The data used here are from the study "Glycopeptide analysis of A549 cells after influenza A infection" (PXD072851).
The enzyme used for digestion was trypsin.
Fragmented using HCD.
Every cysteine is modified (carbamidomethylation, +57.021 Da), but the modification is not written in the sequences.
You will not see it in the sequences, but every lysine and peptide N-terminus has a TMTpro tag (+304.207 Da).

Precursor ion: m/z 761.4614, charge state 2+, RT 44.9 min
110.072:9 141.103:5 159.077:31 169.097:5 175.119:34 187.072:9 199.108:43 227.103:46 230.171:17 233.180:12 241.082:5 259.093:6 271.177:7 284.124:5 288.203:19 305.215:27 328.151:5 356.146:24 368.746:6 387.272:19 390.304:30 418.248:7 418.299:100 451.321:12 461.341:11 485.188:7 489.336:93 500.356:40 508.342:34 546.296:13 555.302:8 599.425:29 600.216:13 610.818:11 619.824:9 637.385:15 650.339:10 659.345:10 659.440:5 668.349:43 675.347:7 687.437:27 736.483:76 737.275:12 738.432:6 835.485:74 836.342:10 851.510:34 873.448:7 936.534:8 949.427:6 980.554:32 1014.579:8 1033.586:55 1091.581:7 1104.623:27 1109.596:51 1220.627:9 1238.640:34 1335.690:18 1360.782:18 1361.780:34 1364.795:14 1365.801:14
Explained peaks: whole tag (305.215) | internal PTE (328.151) | a1 (390.304) | y5++ (418.248) | b1 (418.299) | y1 (451.321) | a2 (461.341) | b2 (489.336) | y2 (508.342) | y3 (637.385) | a4 (659.440) | b4 (687.437) | y4 (738.432) | y5 (835.485) | y6 (936.534) | b7 (1014.579) | y7 (1033.586) | y8 (1104.623)
Call: LAPTPTEGK, 99%
Modifications: only the fixed ones; Molecular formula: C56[13C]14H118N12[15N]4O20; Calculated mass: 1520.9059 Da; Bond coverage: 8 of 8; Taxon: Homo sapiens; Residues the ladder does not order: none